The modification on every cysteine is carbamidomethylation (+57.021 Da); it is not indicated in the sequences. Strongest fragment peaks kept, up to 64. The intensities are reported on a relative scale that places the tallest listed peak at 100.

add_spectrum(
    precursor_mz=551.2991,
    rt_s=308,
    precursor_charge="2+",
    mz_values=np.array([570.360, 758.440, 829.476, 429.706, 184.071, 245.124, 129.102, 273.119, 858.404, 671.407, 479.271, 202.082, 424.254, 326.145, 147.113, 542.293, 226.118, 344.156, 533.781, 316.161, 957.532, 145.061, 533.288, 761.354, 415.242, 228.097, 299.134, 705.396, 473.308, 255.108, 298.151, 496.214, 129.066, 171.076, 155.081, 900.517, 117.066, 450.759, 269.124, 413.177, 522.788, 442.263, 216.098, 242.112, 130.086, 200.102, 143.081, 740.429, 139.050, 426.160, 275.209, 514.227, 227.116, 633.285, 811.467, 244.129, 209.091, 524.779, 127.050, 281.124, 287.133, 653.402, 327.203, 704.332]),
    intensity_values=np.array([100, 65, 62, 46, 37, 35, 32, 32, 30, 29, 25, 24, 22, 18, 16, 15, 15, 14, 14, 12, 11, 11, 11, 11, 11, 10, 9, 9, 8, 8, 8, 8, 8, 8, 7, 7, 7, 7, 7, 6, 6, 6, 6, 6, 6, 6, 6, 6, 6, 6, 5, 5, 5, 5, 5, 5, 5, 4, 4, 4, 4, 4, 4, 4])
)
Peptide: GSGAASTPPTKK
ID confidence: secure, 99%
Other contenders: none close
Chemical formula: C46H80N14O17 | Bond coverage: 10 of 11 | Observed mass: 1100.584 Da | Order not shown by the fragments: P9-T10
Interpreted peaks: 117.07 (a2); 127.05 (b2-18); 129.07 (int GA); 129.10 (y1-18); 130.09 (y1-17); 143.08 (int AA); 145.06 (b2); 147.11 (y1); 184.07 (b3-18); 200.10 (int GAA); 202.08 (b3); 216.10 (int SGA); 245.12 (a4); 255.11 (b4-18); 273.12 (b4); 275.21 (y2); 287.13 (int SGAA); 316.16 (a5); 326.15 (b5-18); 327.20 (y6-18(2+)); 344.16 (b5); 413.18 (b6-18); 415.24 (y8(2+)); 424.25 (int PPTK); 450.76 (y9(2+)); 473.31 (y4); 479.27 (y10(2+)); 514.23 (b7-18); 522.79 (y11(2+)); 542.29 (prec-18(2+)); 570.36 (y5); 653.40 (y6-18); 671.41 (y6); 740.43 (y7-18); 758.44 (y7); 811.47 (y8-18); 829.48 (y8); 900.52 (y9); 957.53 (y10)

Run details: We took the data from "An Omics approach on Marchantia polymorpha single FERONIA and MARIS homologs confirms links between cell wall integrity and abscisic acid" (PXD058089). This sample is of Marchantia polymorpha origin. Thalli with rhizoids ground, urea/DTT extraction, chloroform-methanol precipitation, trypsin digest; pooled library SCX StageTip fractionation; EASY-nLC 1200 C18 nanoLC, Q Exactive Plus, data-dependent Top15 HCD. Sample details: run type: fraction series; material: thallus with rhizoids; pooled conditions: Tak-1, Tak-2, Mpfer-1, Mpmri-1; extract: strong cation exchange fractionation; fraction: SCX fraction 5. The digestion used trypsin. The peptide ions were fragmented by HCD; the mass spectrometer was Q Exactive Plus.